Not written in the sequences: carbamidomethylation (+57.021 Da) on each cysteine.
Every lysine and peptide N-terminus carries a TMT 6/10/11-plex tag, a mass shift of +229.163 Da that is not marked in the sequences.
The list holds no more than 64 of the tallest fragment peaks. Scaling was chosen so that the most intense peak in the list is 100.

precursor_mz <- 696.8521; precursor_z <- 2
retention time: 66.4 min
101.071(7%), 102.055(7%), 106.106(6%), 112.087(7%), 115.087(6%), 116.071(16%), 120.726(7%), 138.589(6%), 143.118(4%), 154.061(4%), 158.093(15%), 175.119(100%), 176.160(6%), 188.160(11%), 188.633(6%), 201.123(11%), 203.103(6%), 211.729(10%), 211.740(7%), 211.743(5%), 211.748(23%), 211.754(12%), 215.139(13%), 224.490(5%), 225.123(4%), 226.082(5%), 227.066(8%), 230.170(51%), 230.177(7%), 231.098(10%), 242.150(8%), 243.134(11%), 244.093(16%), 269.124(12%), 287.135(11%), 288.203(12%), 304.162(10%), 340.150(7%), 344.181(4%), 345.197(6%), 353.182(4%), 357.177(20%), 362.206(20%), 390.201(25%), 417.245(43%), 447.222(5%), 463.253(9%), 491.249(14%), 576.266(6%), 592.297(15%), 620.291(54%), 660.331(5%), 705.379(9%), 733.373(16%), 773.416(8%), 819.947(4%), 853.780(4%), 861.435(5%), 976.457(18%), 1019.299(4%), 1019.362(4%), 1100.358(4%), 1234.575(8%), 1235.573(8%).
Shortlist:
- CTELQDIER 0.99
Mods: only the fixed ones | Theoretical neutral mass: 1391.6918 Da | Precursor mass error: -1.5 ppm | Intensity explained: 68% | Cleavages seen: 8 of 8 | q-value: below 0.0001 | Species: Drosophila melanogaster | Residues the ladder does not order: none
Labelled peaks:
| m/z | ion |
|---|---|
| 175.119 | y1 |
| 304.162 | y2 |
| 417.245 | y3 |
| 660.331 | y5 |
| 773.416 | y6 |
| 390.201 | b1 |
| 491.249 | b2 |
| 620.291 | b3 |
| 733.373 | b4 |
| 861.435 | b5 |
| 976.457 | b6 |
| 158.093 | y1-NH3 |
| 287.135 | y2-NH3 |
| 362.206 | a1 |
| 463.253 | a2 |
| 592.297 | a3 |
| 705.379 | a4 |
| 203.103 | int TE-CO |
| 215.139 | int EL-CO |
| 225.123 | int EL-H2O |
| 231.098 | int TE |
| 242.150 | int LQ |
| 243.134 | int EL |
| 244.093 | int QD |
| 344.181 | int TEL |
| 357.177 | int LQD |
| 101.071 | imm. Q |
| 102.055 | imm. E |
| 112.087 | imm. R-NH3 |
| 230.170 | intact tag |

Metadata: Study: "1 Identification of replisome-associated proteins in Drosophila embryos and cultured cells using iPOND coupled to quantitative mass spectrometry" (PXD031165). The biological material was derived from Drosophila melanogaster. Experimental condition: material: whole embryos; time: 3-5 h after egg laying (post-MZT); extract: iPOND streptavidin pull-down of EdU-labelled nascent chromatin; multiplexed conditions: EdU pulse and thymidine chase replicates. The sample was digested using trypsin. Fragmentation method: HCD.